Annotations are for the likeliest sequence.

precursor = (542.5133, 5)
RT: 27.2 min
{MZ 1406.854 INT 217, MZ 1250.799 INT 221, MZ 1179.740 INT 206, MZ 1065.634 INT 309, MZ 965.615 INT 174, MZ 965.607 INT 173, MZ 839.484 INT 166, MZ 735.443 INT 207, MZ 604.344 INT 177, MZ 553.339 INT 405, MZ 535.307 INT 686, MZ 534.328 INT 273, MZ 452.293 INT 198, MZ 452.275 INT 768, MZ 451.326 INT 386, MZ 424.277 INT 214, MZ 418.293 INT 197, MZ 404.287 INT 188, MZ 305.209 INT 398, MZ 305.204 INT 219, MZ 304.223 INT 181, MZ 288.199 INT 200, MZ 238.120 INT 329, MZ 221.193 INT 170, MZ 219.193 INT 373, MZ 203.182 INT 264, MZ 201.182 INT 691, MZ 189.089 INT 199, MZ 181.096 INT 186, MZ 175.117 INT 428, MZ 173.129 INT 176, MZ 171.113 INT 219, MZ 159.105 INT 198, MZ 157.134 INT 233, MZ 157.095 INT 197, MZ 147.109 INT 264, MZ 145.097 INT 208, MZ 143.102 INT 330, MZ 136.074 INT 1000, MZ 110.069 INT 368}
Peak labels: {"y1 +R": 175.12, "y6": 965.61, "y8 +IT": 1179.74, "y11 +GVA": 1406.85, "b1 +[+304.2054]-F": 452.28, "b2 +T": 553.34, "b4-H2O": 735.44, "Y immonium": 136.07, "cleaved tag": 305.21}
Putative peptide: [+304.2054]-FTVTTYSPTGVAITSTGIK[+304.2054]R
Confidence: 90%
Alternative assignments: n/a
PTMs: an iTRAQ 8-plex tag on the N-terminus and an iTRAQ 8-plex tag on K19
Elemental formula: C108[13C]14H202N30[15N]2O36
Precursor mass error: -2.5 ppm
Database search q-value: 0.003
Neutral mass: 2707.530 Da

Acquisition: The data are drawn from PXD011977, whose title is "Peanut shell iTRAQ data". The origin of the sample is Arachis hypogaea. Sample details: run type: fraction series; material: shell; extract: high-pH reversed-phase peptide fraction; itraq channels: mixed treatment conditions. The digest was prepared with trypsin. MS used: TripleTOF 5600.